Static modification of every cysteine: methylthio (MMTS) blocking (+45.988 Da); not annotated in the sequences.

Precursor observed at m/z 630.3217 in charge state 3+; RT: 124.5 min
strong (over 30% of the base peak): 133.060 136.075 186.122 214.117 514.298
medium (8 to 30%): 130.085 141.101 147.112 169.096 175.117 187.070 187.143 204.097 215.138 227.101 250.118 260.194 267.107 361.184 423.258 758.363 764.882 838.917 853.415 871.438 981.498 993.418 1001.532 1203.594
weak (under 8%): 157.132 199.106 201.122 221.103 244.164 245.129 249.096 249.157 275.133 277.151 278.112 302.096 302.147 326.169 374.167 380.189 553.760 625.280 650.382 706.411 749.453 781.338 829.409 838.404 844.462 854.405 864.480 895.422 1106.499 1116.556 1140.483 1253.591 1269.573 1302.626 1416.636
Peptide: NVFPEVSDHDVNIYLK [99%]
Modified residues: none; Chemical formula: C86H129N21O27; Monoisotopic mass: 1887.9367 Da; Share of listed intensity explained: 51%; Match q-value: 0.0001; Species: Saccharomyces cerevisiae; Residues whose order the peaks leave open: N1-V2, P4-V6, N12-I13
Fragment assignments:
130.085 y1-NH3
136.075 immonium Y
147.112 y1
186.122 a2
199.106 PE-CO internal
214.117 b2
227.101 PE internal
245.129 FP internal
249.157 IY-CO internal
260.194 y2
277.151 IY internal
326.169 PEV internal
361.184 b3
374.167 FPE internal
423.258 y3
650.382 y5
749.453 y6
764.882 y13²⁺
829.409 y14-H2O²⁺
838.404 y14²⁺
864.480 y7
1001.532 y8
1116.556 y9
1140.483 b10
1203.594 y10

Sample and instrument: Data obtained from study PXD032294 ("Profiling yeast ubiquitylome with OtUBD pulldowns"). Species: Saccharomyces cerevisiae. Sample conditions: material: whole cell lysate, affinity pulldown eluate; medium: YPD; time: mid-exponential phase. Digestion: trypsin. The peptides were measured on Q Exactive.